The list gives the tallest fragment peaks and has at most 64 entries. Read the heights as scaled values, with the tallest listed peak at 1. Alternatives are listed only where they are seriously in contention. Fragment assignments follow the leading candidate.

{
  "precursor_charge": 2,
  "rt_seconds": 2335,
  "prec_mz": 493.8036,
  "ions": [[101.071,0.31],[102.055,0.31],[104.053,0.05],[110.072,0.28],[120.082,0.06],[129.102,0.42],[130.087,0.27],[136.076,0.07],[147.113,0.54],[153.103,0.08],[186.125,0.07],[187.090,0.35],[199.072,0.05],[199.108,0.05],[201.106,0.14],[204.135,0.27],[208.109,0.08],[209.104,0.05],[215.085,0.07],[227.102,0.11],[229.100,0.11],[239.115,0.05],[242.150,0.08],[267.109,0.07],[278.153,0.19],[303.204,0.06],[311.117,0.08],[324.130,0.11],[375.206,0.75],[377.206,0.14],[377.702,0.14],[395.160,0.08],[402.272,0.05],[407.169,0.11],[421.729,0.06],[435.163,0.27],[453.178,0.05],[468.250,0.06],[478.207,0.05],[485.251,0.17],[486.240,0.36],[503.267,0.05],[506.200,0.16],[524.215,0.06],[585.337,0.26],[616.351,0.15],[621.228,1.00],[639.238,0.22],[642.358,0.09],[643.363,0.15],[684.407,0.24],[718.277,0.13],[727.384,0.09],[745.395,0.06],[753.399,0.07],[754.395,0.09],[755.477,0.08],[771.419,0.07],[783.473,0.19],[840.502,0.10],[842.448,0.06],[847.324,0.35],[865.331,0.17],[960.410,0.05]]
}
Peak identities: 147.113 = y1, 129.102 = y1-H2O, 204.135 = y2, 130.087 = y1-NH3, 585.337 = b5, 684.407 = b6, 783.473 = b7, 840.502 = b8, 755.477 = a7, 186.125 = y2-H2O, 303.204 = y3, 402.272 = y4
Best hit: IRSLDVVGK (0.99)
Precursor error: +0.6 ppm
Share of listed intensity explained: 24%
Backbone bonds with an ion: 4 of 8
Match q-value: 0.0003
Residues whose order the peaks leave open: I1-D5
Looks chimeric with: EDAHADPEIQPMK (3+), giving 278.153 = y2, 375.206 = y3, 453.178 = b4, 503.267 = y4, 524.215 = b5, 616.351 = y5, 639.238 = b6, 745.395 = y6, 842.448 = y7, 865.331 = b8

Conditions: Sample: Mus musculus. Digest: trypsin. Spectra were acquired by HCD fragmentation; the instrument was Q Exactive HF.